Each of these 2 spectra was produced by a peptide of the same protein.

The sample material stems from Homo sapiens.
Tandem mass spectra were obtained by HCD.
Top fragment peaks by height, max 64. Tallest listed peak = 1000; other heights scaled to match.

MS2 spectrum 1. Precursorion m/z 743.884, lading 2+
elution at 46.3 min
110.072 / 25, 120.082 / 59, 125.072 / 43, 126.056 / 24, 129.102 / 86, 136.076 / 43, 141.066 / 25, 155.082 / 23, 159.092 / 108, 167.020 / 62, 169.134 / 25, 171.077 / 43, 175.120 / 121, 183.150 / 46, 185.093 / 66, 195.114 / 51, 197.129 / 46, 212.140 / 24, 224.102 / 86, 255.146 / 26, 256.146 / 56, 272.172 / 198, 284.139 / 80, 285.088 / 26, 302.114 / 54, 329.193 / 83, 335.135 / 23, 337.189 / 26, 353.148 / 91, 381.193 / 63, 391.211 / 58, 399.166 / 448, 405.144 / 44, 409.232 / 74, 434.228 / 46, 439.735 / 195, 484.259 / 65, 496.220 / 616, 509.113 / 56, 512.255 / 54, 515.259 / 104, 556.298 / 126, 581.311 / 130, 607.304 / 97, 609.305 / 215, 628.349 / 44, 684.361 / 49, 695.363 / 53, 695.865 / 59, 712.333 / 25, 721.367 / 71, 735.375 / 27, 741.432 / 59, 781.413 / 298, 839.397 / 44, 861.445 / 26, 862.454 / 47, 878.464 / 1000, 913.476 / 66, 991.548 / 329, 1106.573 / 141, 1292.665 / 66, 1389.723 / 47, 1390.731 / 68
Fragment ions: y1 +R 175.120, y2 +P 272.172, y3 +H 409.232, y4 +F 556.298, y5 +Q 684.361, y6 +P 781.413, y6(2+) 391.211, y7 +P 878.464, y7(2+) 439.735, y8 +L 991.548, y9 +D 1106.573, y10 +W 1292.665, y11 +P 1389.723, y11(2+) 695.363, b2 +PP 195.114, b3 +W 381.193, b4 +D 496.220, b5 +L 609.305, y2-NH3 255.146, y7-NH3 861.445, a5 581.311, prec-NH3(2+) 735.375, int(PW-CO) 256.146, int(PW) 284.139, int(WD) 302.114, int(PWD) 399.166, int(PWDL) 512.255, int(PPQFH) 607.304, immonium H 110.072, immonium F 120.082, immonium W 159.092, y11(2+) 13C 695.865, y11 13C 1390.731
Peptide: PPWDLPPQFHPR - 99%

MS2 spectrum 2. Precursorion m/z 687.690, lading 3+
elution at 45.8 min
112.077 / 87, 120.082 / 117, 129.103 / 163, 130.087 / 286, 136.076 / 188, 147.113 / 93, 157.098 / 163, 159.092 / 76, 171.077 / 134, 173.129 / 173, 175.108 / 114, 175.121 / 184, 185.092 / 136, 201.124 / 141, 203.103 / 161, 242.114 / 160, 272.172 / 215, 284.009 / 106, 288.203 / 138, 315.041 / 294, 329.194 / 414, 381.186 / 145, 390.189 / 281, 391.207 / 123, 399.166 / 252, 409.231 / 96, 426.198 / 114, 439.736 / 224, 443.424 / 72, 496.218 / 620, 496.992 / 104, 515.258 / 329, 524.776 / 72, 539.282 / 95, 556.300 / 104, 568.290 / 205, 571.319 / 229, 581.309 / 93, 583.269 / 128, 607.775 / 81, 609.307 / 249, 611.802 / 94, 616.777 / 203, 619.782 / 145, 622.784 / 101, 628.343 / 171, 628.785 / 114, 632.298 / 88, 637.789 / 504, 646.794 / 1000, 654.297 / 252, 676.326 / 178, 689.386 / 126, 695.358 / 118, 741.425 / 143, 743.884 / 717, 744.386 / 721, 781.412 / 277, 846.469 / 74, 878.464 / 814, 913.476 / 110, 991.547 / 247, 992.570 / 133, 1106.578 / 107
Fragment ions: y1 +R 175.121, y2 +P 272.172, y3 +H 409.231, y4 +F 556.300, y6 +PQ 781.412, y6(2+) 391.207, y7 +P 878.464, y7(2+) 439.736, y8 +L 991.547, y9 +D 1106.578, y11(2+) +PW 695.358, y12(2+) +P 743.884, b2 +TT 203.103, b2-H2O 185.092, a2 175.108, int(PWD) 399.166, int(PPWD) 496.218, int(PPWDL) 609.307, immonium F 120.082, immonium W 159.092, y12(2+) 13C 744.386
Peptide: TTSTALPPWDLPPQFHPR - 99%

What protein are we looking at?
Pleckstrin homology domain-containing family O member 2 (PLEKHO2, Q8TD55).

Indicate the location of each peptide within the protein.
TTSTALPPWDLPPQFHPR (370-387), PPWDLPPQFHPR (376-387).

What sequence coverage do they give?
Coverage = 18/490 residues = 4%.